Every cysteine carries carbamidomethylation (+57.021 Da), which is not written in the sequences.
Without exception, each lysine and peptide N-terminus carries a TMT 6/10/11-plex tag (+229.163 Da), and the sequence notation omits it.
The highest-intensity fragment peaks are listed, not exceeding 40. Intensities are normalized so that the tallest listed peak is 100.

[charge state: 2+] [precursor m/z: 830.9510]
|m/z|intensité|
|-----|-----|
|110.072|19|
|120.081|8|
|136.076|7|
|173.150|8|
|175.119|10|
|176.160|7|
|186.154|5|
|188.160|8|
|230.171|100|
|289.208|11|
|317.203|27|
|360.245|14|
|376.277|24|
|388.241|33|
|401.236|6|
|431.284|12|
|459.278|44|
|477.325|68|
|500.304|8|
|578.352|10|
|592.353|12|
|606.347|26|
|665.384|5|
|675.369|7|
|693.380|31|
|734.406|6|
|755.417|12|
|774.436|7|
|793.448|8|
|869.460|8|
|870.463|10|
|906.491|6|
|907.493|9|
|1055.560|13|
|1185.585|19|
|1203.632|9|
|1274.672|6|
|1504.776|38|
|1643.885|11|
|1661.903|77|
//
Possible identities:
1. SAAFSVNYDTK - 99%
Modified residues: only the fixed ones
Precursor error: +0.0 ppm
From protein: Lysosome-associated membrane glycoprotein 1 (LAMP1, P11279)
Position in protein: 47-57
Protein's organism: Homo sapiens
Precursor neutral mass: 1659.887 Da
Stretches of unproven order: none
Peak assignments: [(376.277, "y1"), (477.325, "y2"), (592.353, "y3"), (755.417, "y4"), (869.460, "y5"), (1055.560, "y7"), (317.203, "b1"), (388.241, "b2"), (459.278, "b3"), (606.347, "b4"), (693.380, "b5"), (906.491, "b7"), (675.369, "b5-18"), (774.436, "b6-18"), (289.208, "a1"), (360.245, "a2"), (431.284, "a3"), (578.352, "a4"), (665.384, "a5"), (120.081, "immonium F"), (136.076, "immonium Y"), (230.171, "intact tag")]

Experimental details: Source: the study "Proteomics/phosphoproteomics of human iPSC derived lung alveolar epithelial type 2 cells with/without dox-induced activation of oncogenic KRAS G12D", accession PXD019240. Material from Homo sapiens was analysed. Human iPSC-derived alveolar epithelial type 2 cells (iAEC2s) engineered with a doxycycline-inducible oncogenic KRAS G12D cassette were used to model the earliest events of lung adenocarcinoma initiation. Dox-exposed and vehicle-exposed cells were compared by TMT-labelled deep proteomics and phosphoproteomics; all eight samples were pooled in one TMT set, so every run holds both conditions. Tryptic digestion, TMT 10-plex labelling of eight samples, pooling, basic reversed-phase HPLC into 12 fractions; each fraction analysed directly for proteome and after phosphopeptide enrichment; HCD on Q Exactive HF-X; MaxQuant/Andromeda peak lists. Proteolytic enzyme: trypsin. The instrument in this experiment was Q Exactive HF-X. Peaks come from MaxQuant's processed lists, in which most multiply charged fragments are given as 1+.